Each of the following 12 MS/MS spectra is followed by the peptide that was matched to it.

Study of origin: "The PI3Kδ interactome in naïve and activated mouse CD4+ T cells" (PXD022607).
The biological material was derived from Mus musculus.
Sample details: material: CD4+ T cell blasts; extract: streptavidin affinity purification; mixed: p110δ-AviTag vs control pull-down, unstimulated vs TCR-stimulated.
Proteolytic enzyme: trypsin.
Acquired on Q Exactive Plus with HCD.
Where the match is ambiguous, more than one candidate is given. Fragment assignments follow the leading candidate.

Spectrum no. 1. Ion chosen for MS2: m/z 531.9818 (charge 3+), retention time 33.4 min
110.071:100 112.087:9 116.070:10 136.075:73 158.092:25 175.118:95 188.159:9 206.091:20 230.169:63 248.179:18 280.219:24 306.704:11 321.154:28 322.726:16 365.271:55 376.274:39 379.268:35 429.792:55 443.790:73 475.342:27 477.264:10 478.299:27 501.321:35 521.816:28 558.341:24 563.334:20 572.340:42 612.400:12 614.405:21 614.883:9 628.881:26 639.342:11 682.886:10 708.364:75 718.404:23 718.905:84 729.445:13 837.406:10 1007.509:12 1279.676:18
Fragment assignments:
y1 +R	175.118
y7	837.406
y9 +GL	1007.509
b2^2+ +[TMT6plex]-K[TMT6plex]G	322.726
b3^2+ +L	379.268
b7^2+	572.340
b8^2+ +I	628.881
y1-17	158.092
y2-17	321.154
b7-18^2+	563.334
immonium R-17	112.087
immonium Y	136.075
tag ion	230.169
Suggested sequence: [TMT6plex]-K[TMT6plex]GLDVDGIYR
P(correct): 99%
Modified residues: a TMT 6/10/11-plex tag on the N-terminus and a TMT 6/10/11-plex tag on K1
Bonds covered: 6 of 9

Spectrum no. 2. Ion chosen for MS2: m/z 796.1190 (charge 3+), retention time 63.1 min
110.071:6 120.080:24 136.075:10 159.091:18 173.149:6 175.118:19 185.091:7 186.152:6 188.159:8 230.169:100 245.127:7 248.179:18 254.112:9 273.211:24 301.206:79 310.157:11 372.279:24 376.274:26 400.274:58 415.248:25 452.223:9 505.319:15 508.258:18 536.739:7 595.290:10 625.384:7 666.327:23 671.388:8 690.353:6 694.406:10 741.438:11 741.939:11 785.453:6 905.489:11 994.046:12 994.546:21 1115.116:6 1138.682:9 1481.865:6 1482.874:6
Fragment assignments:
y1 +K[TMT6plex]	376.274
y2 +E	505.319
y5 +EFK[TMT6plex]	1138.682
y8 +PFV	1481.865
y8^2+	741.438
y13^2+	994.046
b1 +[TMT6plex]-A	301.206
b2 +V	400.274
b5 +PSS	671.388
b7 +FS	905.489
a1	273.211
a2	372.279
PS internal	185.091
PF internal	245.127
immonium F	120.080
tag ion	230.169
y8^2+ isotope	741.939
y13^2+ isotope	994.546
y8 isotope	1482.874
Suggested sequence: [TMT6plex]-AVPSSFSPFVEFK[TMT6plex]EK[TMT6plex]
P(correct): 99%
Modified residues: a TMT 6/10/11-plex tag on the N-terminus, a TMT 6/10/11-plex tag on K13 and a TMT 6/10/11-plex tag on K15
Bonds covered: 7 of 14

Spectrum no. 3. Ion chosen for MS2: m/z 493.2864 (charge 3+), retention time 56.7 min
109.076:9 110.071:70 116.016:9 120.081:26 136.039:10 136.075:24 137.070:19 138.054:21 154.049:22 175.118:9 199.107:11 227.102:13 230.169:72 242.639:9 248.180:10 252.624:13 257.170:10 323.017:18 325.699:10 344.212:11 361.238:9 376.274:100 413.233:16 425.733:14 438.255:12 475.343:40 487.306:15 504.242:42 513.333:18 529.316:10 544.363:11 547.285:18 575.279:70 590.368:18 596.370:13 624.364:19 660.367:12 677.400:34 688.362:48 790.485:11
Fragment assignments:
y1 +K[TMT6plex]	376.274
y2 +V	475.343
y3 +D	590.368
y4 +S	677.400
y5 +I	790.485
b1 +[TMT6plex]-N	344.212
b2 +C[Carbamidomethyl]	504.242
b3 +A	575.279
b4 +I	688.362
a3	547.285
a4	660.367
tag ion	230.169
Suggested sequence: [TMT6plex]-NC[Carbamidomethyl]AIISDVK[TMT6plex]
P(correct): 99%
Modified residues: a TMT 6/10/11-plex tag on the N-terminus, carbamidomethylation on C2 and a TMT 6/10/11-plex tag on K9
Bonds covered: 8 of 8

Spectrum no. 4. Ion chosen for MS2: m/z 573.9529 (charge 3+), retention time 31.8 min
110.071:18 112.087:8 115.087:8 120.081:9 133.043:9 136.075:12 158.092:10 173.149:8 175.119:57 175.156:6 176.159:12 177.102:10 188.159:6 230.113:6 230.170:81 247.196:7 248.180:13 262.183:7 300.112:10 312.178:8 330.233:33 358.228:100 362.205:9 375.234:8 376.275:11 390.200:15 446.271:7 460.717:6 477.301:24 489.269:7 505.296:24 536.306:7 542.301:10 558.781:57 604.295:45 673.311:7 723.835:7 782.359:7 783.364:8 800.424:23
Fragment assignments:
y1 +R	175.119
y3 +TV	375.234
y7	800.424
y9^2+ +C[Carbamidomethyl]R	558.781
b1 +[TMT6plex]-C[Carbamidomethyl]	390.200
b2 +V	489.269
b3 +D	604.295
b5^2+ +C[Carbamidomethyl]R	460.717
b9^2+	673.311
b10^2+ +T	723.835
y1-17	158.092
a1	362.205
immonium R-17	112.087
immonium C(cam)	133.043
tag ion	230.170
Suggested sequence: [TMT6plex]-C[Carbamidomethyl]VDC[Carbamidomethyl]RPQAETVR
P(correct): 99%
Modified residues: a TMT 6/10/11-plex tag on the N-terminus, carbamidomethylation on C1 and carbamidomethylation on C4
Bonds covered: 7 of 11

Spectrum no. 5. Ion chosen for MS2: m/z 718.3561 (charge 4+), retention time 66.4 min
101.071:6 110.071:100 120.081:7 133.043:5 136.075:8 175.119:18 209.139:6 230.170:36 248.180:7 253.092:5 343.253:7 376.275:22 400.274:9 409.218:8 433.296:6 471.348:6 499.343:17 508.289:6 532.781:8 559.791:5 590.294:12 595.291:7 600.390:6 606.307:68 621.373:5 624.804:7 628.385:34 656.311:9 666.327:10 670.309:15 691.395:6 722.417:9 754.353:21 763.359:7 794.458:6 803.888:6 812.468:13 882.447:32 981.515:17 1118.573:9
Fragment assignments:
y1 +R	175.119
y3 +SF	409.218
y4 +V	508.289
y5 +I	621.373
y6 +T	722.417
y7 +C[Carbamidomethyl]	882.447
y8 +V	981.515
y9 +H	1118.573
y9^2+	559.791
b1 +[TMT6plex]-L	343.253
b2 +G	400.274
b3 +V	499.343
b4 +E	628.385
b6 +PS	812.468
b8^2+ +HD	532.781
b9^2+ +D	590.294
b10^2+ +C[Carbamidomethyl]	670.309
b12^2+ +VS	763.359
b6-18	794.458
b12-18^2+	754.353
b13-18^2+	803.888
a3	471.348
a4	600.390
HD internal	253.092
immonium Q	101.071
immonium H	110.071
immonium F	120.081
immonium C(cam)	133.043
tag ion	230.170
Suggested sequence: [TMT6plex]-LGVEPSHDDC[Carbamidomethyl]VSVQHVC[Carbamidomethyl]TIVSFR
P(correct): 99%
Modified residues: a TMT 6/10/11-plex tag on the N-terminus, carbamidomethylation on C10 and carbamidomethylation on C17
Bonds covered: 17 of 22

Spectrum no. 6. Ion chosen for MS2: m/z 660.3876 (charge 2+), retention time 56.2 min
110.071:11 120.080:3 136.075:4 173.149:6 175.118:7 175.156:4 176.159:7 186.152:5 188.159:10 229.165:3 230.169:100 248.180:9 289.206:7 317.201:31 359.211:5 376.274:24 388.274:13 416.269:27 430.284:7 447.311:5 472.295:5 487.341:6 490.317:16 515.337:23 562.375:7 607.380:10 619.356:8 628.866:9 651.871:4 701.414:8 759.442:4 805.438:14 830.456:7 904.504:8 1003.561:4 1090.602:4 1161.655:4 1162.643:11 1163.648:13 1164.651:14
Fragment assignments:
y1 +K[TMT6plex]	376.274
y2 +N	490.317
y3 +E	619.356
y4 +W	805.438
y5 +V	904.504
b1 +[TMT6plex]-S	317.201
b2 +V	416.269
b3 +V	515.337
b4 +W	701.414
b5 +E	830.456
a1	289.206
a2	388.274
a3	487.341
p-17^2+	651.871
tag ion	230.169
Suggested sequence: [TMT6plex]-SVVWENK[TMT6plex]
P(correct): 99%
Modified residues: a TMT 6/10/11-plex tag on the N-terminus and a TMT 6/10/11-plex tag on K7
Bonds covered: 6 of 6

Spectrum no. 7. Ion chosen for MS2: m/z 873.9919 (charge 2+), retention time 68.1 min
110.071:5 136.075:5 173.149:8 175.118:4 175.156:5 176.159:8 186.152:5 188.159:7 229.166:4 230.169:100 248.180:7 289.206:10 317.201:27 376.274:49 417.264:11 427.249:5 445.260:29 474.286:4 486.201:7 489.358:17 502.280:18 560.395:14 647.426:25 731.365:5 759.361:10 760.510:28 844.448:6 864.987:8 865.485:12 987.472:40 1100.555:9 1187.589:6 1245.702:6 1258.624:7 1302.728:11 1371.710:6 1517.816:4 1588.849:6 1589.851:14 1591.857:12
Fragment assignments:
y1 +K[TMT6plex]	376.274
y2 +L	489.358
y3 +A	560.395
y4 +S	647.426
y5 +I	760.510
y9	1245.702
y10 +G	1302.728
b1 +[TMT6plex]-S	317.201
b2 +Q	445.260
b3 +G	502.280
b5 +PC[Carbamidomethyl]	759.361
b7 +LD	987.472
b8 +I	1100.555
b9 +S	1187.589
b10 +A	1258.624
b11 +L	1371.710
b2-18	427.249
a1	289.206
a2	417.264
a3	474.286
a5	731.365
p-18^2+	864.987
p-17^2+	865.485
PC[Carbamidomethyl]LD internal	486.201
tag ion	230.169
Suggested sequence: [TMT6plex]-SQGPC[Carbamidomethyl]LDISALK[TMT6plex]
P(correct): 99%
Modified residues: a TMT 6/10/11-plex tag on the N-terminus, carbamidomethylation on C5 and a TMT 6/10/11-plex tag on K12
Bonds covered: 9 of 11

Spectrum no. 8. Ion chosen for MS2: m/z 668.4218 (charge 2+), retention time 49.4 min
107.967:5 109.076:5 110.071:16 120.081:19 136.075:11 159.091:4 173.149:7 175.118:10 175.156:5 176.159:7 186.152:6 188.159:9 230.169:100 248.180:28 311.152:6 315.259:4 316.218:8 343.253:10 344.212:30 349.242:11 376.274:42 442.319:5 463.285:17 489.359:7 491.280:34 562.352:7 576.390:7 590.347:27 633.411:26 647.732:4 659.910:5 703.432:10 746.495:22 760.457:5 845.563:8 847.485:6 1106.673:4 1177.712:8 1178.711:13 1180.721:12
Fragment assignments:
y1 +K[TMT6plex]	376.274
y2 +I	489.359
y3 +S	576.390
y4 +G	633.411
y5 +L	746.495
y6 +V	845.563
b1 +[TMT6plex]-N	344.212
b2 +F	491.280
b3 +V	590.347
b4 +L	703.432
b5 +G	760.457
b6 +S	847.485
a1	316.218
a2	463.285
a3	562.352
p-17^2+	659.910
immonium F	120.081
tag ion	230.169
Suggested sequence: [TMT6plex]-NFVLGSIK[TMT6plex]
P(correct): 99%
Modified residues: a TMT 6/10/11-plex tag on the N-terminus and a TMT 6/10/11-plex tag on K8
Bonds covered: 7 of 7

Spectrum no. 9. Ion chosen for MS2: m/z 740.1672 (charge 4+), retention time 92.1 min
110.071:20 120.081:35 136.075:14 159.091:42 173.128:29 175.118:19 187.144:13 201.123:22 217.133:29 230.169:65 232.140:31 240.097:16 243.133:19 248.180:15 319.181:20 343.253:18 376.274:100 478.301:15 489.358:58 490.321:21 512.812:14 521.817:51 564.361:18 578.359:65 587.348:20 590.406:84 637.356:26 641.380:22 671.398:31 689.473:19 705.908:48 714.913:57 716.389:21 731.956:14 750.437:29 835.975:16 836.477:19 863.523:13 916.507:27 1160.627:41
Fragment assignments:
y1 +K[TMT6plex]	376.274
y2 +L	489.358
y3 +T	590.406
y4 +V	689.473
b1 +[TMT6plex]-L	343.253
b2 +F	490.321
b3 +M[Oxidation]	637.356
b4 +L	750.437
b5 +L	863.523
b8^2+ +LEK[TMT6plex]	731.956
b11-17^2+	916.507
immonium F	120.081
tag ion	230.169
Suggested sequence: [TMT6plex]-LFM[Oxidation]LLLEK[TMT6plex]EEQM[Oxidation]DGTVTLK[TMT6plex]
P(correct): 99%
Modified residues: a TMT 6/10/11-plex tag on the N-terminus, oxidation on M3, a TMT 6/10/11-plex tag on K8, oxidation on M12 and a TMT 6/10/11-plex tag on K19
Bonds covered: 10 of 18

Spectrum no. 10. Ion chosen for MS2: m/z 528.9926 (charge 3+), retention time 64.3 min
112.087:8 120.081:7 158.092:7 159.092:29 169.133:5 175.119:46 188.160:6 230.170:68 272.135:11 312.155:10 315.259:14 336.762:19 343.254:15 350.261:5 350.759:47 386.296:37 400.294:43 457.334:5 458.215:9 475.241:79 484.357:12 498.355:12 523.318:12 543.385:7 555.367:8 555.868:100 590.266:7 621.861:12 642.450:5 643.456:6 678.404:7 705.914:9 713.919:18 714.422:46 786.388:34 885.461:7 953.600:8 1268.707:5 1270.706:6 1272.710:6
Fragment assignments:
y1 +R	175.119
y3 +WN	475.241
y4 +D	590.266
y6 +PV	786.388
y7 +V	885.461
y8^2+ +K[TMT6plex]	621.861
b1 +[TMT6plex]-I	343.254
b2^2+ +K[TMT6plex]	350.759
b3^2+ +V	400.294
b5^2+ +PV	498.355
b6^2+ +D	555.868
y1-17	158.092
y2-17	272.135
y3-17	458.215
a1	315.259
p-17^3+	523.318
PVD internal	312.155
K[TMT6plex]V internal	457.334
immonium R-17	112.087
immonium W	159.092
tag ion	230.170
Suggested sequence: [TMT6plex]-IK[TMT6plex]VPVDWNR
P(correct): 99%
Modified residues: a TMT 6/10/11-plex tag on the N-terminus and a TMT 6/10/11-plex tag on K2
Bonds covered: 6 of 8

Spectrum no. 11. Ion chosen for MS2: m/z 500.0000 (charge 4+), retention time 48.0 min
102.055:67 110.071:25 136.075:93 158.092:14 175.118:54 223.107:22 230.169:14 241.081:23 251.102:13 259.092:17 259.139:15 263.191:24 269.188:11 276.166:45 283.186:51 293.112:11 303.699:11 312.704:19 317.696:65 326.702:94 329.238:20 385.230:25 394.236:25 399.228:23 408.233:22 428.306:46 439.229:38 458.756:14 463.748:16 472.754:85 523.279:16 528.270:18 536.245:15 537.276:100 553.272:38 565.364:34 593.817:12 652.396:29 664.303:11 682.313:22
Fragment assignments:
y1 +R	175.118
y2 +T	276.166
y3 +Y	439.229
y4 +N	553.272
y5 +E	682.313
b1 +[TMT6plex]-V	329.238
b2 +V	428.306
b3 +H	565.364
b3^2+	283.186
b4 +S	652.396
b4^2+	326.702
b5^2+ +Y	408.233
b6^2+ +E	472.754
b7^2+ +E	537.276
b8^2+ +L	593.817
y1-17	158.092
y2-17	259.139
y4-17	536.245
y5-18	664.303
b4-18^2+	317.696
b5-18^2+	399.228
b6-18^2+	463.748
b7-18^2+	528.270
SY-28 internal	223.107
EE-18 internal	241.081
SY internal	251.102
EE internal	259.092
YE internal	293.112
immonium E	102.055
immonium H	110.071
immonium Y	136.075
tag ion	230.169
Suggested sequence: [TMT6plex]-VVHSYEELEENYTR
P(correct): 99%
Modified residues: a TMT 6/10/11-plex tag on the N-terminus
Bonds covered: 13 of 13

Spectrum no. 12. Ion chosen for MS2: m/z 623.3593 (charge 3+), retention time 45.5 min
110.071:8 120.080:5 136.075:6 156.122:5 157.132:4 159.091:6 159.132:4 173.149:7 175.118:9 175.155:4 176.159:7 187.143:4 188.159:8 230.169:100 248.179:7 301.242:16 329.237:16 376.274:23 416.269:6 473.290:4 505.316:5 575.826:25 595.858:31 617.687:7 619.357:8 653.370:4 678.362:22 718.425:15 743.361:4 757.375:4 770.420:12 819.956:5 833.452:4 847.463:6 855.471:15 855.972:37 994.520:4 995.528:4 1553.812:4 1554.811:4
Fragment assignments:
y1 +K[TMT6plex]	376.274
y2 +E	505.316
y3 +N	619.357
y4 +V	718.425
y5 +D	833.452
y6^2+ +K[TMT6plex]	595.858
y7^2+ +D	653.370
y9^2+ +SF	770.420
b1 +[TMT6plex]-V	329.237
b2 +S	416.269
b4 +FD	678.362
b6^2+ +K[TMT6plex]D	575.826
a1	301.242
p-17^3+	617.687
DK[TMT6plex] internal	473.290
immonium F	120.080
tag ion	230.169
Suggested sequence: [TMT6plex]-VSFDK[TMT6plex]DVNEK[TMT6plex]
P(correct): 99%
Modified residues: a TMT 6/10/11-plex tag on the N-terminus, a TMT 6/10/11-plex tag on K5 and a TMT 6/10/11-plex tag on K10
Bonds covered: 9 of 9